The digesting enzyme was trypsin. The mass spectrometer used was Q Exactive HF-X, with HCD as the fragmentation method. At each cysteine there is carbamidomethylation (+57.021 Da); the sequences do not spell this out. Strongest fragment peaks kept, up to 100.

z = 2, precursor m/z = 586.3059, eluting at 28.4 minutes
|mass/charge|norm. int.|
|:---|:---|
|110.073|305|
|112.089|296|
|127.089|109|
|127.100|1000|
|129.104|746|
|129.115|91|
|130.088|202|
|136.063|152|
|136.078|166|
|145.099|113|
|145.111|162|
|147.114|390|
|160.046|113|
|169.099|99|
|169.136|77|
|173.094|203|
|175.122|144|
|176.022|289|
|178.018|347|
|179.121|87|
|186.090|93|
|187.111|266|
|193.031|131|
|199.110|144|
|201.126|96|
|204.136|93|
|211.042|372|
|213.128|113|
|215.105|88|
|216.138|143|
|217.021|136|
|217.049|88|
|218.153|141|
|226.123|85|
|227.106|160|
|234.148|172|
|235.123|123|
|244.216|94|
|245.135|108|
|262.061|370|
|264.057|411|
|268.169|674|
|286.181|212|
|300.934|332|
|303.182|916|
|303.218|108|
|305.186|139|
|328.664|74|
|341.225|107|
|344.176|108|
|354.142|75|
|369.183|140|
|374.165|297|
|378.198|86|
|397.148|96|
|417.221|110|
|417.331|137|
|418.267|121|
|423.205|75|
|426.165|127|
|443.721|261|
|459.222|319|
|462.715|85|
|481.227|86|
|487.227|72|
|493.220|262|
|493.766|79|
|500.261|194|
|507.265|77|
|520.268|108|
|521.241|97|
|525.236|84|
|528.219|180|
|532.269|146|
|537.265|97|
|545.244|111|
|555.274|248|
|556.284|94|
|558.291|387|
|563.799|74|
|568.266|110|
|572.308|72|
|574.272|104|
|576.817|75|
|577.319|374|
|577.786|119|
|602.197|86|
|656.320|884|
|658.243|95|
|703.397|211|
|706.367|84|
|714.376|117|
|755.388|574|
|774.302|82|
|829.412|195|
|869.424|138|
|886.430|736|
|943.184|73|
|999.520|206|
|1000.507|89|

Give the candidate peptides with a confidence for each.
1) ATIMVTHDQR (confidence 99%)

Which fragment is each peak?
immonium H (110.073), immonium R-NH3 (112.089), immonium R (129.115), a2 (145.099), b2 (173.094), y1 (175.122), b3-H2O (268.169), b3 (286.181), y2 (303.182), y5++ (328.664), y6++ (378.198), b4 (417.221), y7++ (443.721), y8++ (500.261), y4-H2O (537.265), y4 (555.274), p-NH3++ (577.786), y5 (656.320), y6 (755.388), b8 (869.424), y7 (886.430), y8 (999.520)

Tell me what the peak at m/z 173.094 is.
m/z 173.094 represents b2, namely the first 2 residues (AT), charge 1+.

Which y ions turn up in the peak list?
y1, y2, y4, y5, y6, y7 and y8.

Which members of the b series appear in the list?
b2, b3, b4 and b8.

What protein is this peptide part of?
Putative hemin import ATP-binding protein HrtA (RAK27_12800, A0AAW9K4P1, Carnobacterium maltaromaticum), residues 194 to 203; number of other genes with the same peptide: 1.